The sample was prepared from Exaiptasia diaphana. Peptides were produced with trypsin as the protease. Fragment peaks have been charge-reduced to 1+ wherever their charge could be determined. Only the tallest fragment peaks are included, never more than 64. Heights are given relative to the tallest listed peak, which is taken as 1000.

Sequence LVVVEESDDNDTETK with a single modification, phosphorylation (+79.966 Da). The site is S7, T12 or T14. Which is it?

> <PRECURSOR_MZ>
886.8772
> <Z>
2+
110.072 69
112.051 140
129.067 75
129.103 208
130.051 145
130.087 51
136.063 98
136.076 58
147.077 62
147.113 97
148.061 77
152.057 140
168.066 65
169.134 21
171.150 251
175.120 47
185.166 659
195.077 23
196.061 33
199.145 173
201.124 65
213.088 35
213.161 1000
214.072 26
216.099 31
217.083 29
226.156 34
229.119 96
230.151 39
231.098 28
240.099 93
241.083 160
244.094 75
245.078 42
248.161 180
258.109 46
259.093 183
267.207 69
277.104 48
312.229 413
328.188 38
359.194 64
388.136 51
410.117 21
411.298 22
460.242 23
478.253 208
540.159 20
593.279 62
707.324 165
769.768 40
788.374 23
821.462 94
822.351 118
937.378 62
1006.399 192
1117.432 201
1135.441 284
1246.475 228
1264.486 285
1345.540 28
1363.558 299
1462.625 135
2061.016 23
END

Supporting ion data: y4 at 478.253, y6 at 707.324 and y7 at 822.351. Fit: S7, not T12. Fits S7, not T14: y2 at 248.161, y4 at 478.253 and y6 at 707.324. S7 carries the modification: LVVVEES(+79.97)DDNDTETK.

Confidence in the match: almost certain, 99%
Peak assignments: y1-18 at 129.103, y1-17 at 130.087, y1 at 147.113, internal VV-28 at 171.150, a2 at 185.166, internal VV at 199.145, internal VE-28 at 201.124, internal TE-18 at 213.088, b2 at 213.161, internal DT at 217.083, internal VE at 229.119, y2-18 at 230.151, internal TE at 231.098, internal EE-18 at 241.083, y2 at 248.161, internal EE at 259.093, b3 at 312.229, internal VVE at 328.188, y3-18 at 359.194, b4 at 411.298, y4-18 at 460.242, y4 at 478.253, y5 at 593.279, y6 at 707.324, y7 at 822.351, y8 at 937.378, y9-98 at 1006.399, y10-98 at 1135.441, y11-98 at 1264.486, y12-98 at 1363.558, y13-98 at 1462.625